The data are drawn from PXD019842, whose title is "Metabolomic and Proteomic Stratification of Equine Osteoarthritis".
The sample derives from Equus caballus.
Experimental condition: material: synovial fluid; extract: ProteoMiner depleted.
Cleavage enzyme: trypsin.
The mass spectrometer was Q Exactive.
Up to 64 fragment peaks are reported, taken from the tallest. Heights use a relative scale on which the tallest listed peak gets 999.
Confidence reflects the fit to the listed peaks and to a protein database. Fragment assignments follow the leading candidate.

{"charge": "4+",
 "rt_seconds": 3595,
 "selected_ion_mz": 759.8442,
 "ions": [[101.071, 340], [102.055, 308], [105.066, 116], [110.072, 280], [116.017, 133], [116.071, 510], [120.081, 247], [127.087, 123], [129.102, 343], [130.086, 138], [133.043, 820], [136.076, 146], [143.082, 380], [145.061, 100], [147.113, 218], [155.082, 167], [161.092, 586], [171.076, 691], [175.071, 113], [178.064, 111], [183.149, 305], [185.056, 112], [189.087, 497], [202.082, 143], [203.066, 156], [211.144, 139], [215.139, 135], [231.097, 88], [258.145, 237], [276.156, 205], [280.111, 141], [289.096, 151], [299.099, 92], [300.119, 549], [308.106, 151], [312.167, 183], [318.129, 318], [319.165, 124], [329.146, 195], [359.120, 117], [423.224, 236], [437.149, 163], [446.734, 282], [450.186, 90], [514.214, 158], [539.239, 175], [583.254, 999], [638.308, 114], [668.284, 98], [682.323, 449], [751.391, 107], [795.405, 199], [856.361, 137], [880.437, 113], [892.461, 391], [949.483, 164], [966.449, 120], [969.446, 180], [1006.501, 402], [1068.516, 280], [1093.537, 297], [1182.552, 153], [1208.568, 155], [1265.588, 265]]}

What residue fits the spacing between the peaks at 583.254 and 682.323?
The distance between the peaks is 99.069, which fits the residue mass of valine (V), 99.068.

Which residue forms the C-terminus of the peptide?
Lysine, written K.

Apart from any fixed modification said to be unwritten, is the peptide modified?
Yes, specifically carbamidomethylation on C5, carbamidomethylation on C16 and carbamidomethylation on C26.

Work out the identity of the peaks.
[(147.113, "y_1"), (276.156, "y_2"), (423.224, "y_3"), (583.254, "y_4"), (682.323, "y_5"), (795.405, "y_6"), (892.461, "y_7"), (446.734, "y_7(2+)"), (949.483, "y_8"), (1006.501, "y_9"), (1093.537, "y_10"), (1208.568, "y_11"), (1265.588, "y_12"), (189.087, "b_2"), (318.129, "b_3"), (856.361, "b_8"), (969.446, "b_9"), (1068.516, "b_10"), (1182.552, "b_12"), (129.102, "y_1-18"), (130.086, "y_1-17"), (258.145, "y_2-18"), (171.076, "b_2-18"), (300.119, "b_3-18"), (161.092, "a_2"), (127.087, "int GP-28"), (145.061, "int SG"), (155.082, "int GP"), (175.071, "int DS-28"), (183.149, "int PL-28"), (185.056, "int DS-18"), (202.082, "int SGG"), (203.066, "int DS"), (211.144, "int PL"), (231.097, "int TE"), (280.111, "int C(+57.02)F-28"), (289.096, "int C(+57.02)Q"), (308.106, "int C(+57.02)F"), (329.146, "int GGVD"), (437.149, "int C(+57.02)FE"), (101.071, "immonium Q"), (102.055, "immonium E"), (110.072, "immonium H"), (120.081, "immonium F"), (133.043, "immonium C(cam)")]

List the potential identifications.
1. STELC(+57.02)AGHLVGGVDSC(+57.02)QGDSGGPLVC(+57.02)FEK	high, 99%

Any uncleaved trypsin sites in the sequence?
Missed sites: 0.

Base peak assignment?
The peak at m/z 583.254 belongs to y_4, i.e. the last 4 residues (CFEK), charge 1+.

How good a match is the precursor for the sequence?
Compared with the calculated m/z (759.8429), the error amounts to +1.8 ppm.

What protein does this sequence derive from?
Plasminogen (PLG, P80010), residues 269 to 297.